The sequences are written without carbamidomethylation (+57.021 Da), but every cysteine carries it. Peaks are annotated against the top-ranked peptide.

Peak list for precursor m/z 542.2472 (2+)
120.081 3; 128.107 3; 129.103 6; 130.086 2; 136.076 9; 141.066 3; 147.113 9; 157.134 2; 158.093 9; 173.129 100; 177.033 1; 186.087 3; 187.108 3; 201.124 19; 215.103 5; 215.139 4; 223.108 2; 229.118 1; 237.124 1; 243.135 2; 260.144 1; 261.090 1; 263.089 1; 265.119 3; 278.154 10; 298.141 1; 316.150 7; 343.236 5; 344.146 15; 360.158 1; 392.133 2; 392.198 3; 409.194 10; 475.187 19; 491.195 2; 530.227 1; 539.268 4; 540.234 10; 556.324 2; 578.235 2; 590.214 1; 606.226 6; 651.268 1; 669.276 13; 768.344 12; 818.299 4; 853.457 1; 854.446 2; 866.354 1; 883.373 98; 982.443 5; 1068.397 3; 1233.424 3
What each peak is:
147.113 → y1
278.154 → y2
409.194 → y3
540.234 → y4
669.276 → y5
768.344 → y6
883.373 → y7
982.443 → y8
201.124 → b2
316.150 → b3
129.103 → y1-H2O
130.086 → y1-NH3
260.144 → y2-H2O
651.268 → y5-H2O
866.354 → y7-NH3
298.141 → b3-H2O
173.129 → a2
187.108 → VD-CO internal
215.103 → VD internal
229.118 → VE internal
261.090 → EM internal
263.089 → MM internal
344.146 → DVE internal
360.158 → VEM internal
392.133 → EMM internal
475.187 → DVEM internal
Ranked matches:
1. TVDVEMMMK (99%)
Chemical formula: C44H78N10O15S3; Matched intensity: 80%; Backbone bonds with an ion: 8 of 8; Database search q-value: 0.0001; Organism: Trichoplusia ni

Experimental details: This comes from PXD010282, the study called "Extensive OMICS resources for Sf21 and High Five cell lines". Species listed for the study: Spodoptera frugiperda and Trichoplusia ni. Conditions of this sample: strain: High Five; material: cells; extract: tryptic peptides, high pH reversed-phase prefractionated; method: MaxQuant Andromeda peak list, HCD FTMS. Protein cleavage by trypsin. The software merged each recognised isotope cluster into one peak at charge 1.